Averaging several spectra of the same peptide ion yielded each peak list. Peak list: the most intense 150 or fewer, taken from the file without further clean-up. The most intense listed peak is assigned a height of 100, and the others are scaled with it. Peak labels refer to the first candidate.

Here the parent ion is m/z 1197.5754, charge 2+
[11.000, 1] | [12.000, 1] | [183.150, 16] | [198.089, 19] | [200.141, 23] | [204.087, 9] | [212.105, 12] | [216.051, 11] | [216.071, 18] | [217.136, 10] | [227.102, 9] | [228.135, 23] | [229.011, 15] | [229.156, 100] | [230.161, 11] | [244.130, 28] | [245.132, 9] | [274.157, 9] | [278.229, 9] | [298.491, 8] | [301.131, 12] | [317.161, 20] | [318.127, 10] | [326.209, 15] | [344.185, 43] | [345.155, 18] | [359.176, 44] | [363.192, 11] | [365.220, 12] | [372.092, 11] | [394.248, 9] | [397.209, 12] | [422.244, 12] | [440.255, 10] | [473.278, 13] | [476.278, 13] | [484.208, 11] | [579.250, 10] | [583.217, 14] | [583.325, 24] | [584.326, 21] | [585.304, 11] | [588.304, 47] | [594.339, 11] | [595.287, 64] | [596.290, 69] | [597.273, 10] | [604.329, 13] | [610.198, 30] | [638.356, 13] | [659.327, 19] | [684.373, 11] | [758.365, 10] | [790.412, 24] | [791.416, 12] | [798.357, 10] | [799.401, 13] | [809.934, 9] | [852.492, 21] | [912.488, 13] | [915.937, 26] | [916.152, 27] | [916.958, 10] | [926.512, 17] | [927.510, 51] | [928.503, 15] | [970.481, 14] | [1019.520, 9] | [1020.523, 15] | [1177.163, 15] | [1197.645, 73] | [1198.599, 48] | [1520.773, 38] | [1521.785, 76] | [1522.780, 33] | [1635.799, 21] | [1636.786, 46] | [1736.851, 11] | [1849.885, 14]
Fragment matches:
m/z 363.192: y3
m/z 476.278: y4
m/z 604.329: y5
m/z 790.412: y6
m/z 1019.520: y8
m/z 1520.773: y12
m/z 1635.799: y13
m/z 1849.885: y15
m/z 228.135: b2
m/z 359.176: b3
m/z 916.958: y15-NH3++
m/z 200.141: a2
m/z 791.416: y6 M+1
ID: NLMWN[Deamidated]VDPYLQTQWQLSEK
Confidence: 85%
Competing matches: NLMWNVDPYLQ[Deamidated]TQWQLSEK (confidence 5%); NLMWNVDPYLQTQ[Deamidated]WQLSEK (confidence 5%)
Too few site-determining ions to place the modification firmly.
Explained intensity: 15%; Bond coverage: 10 of 18; Order taken from the database: N1-L2, N5-V6, P8-Q11, T12-Q13, S17-K19

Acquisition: The biological source of the sample is Escherichia coli. Fragmentation method: HCD.